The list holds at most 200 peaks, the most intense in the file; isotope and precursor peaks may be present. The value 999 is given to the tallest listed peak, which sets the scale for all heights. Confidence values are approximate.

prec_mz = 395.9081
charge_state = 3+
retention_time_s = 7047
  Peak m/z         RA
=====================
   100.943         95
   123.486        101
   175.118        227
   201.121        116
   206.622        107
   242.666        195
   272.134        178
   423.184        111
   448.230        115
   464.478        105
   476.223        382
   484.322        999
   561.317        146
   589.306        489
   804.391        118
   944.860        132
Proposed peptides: {"RN(deam)GFLLPLVR": "99%"}
Calculated mass: 1184.7030 Da; Cleavages seen: 5 of 9; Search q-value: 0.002; Protein match: Eosinophil peroxidase (EPX, P11678); Protein positions: 191-200; Organism: Homo sapiens; Precursor neutral mass: 1184.702 Da
Peak labels: 175.118 (y1), 484.322 (y4), 242.666 (y4++), 272.134 (b2), 476.223 (b4), 589.306 (b5), 448.230 (a4)

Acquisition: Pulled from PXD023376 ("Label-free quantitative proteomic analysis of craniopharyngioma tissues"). The biological source of the sample is Homo sapiens. Frozen tumor tissue digested with trypsin; label-free nanoLC-MS/MS on Ultimate 3000 RSLC with EASY-Spray C18 50 cm column coupled to Q Exactive Plus, data-dependent top-15 HCD acquisition. Sample details: material: tumor tissue; clinical group: papillary craniopharyngioma. Peptides were produced with trypsin as the protease. For these measurements the instrument was Q Exactive Plus and fragmentation was done by HCD.